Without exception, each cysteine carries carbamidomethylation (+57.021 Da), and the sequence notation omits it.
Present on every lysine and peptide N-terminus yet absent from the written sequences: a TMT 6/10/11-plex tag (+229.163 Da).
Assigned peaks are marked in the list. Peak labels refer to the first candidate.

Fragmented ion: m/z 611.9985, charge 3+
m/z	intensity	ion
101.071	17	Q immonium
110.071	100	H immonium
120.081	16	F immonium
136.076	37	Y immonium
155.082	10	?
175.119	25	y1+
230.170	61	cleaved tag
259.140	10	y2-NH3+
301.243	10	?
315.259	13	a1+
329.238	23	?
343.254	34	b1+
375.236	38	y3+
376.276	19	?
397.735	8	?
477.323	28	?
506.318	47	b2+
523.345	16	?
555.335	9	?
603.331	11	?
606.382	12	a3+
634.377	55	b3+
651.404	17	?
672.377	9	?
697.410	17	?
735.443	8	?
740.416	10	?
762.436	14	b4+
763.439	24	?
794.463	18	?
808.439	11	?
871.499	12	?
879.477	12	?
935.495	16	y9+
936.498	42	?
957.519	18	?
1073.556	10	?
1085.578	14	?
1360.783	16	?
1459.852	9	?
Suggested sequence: LYQQHGAGLFDVTR (99%)
Modifications: only the fixed ones
Formula: C80[13C]4H129N22[15N]O23
Theoretical neutral mass: 1832.9736 Da
Explained intensity: 57%
Cleavages seen: 7 of 13
Protein match: Tripeptidyl-peptidase 1 (TPP1, O14773)
Protein positions: 507-520

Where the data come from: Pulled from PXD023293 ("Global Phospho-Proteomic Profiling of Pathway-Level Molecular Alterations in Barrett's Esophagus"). Sample origin: Homo sapiens. Sample details: material: esophageal biopsy; multiplexed: Barrett's esophagus, paired adjacent normal and non-Barrett's control biopsies. Digestion protease: trypsin. Acquisition instrument: Q Exactive HF-X. Fragments with a clear isotope pattern were recalculated as singly charged ions.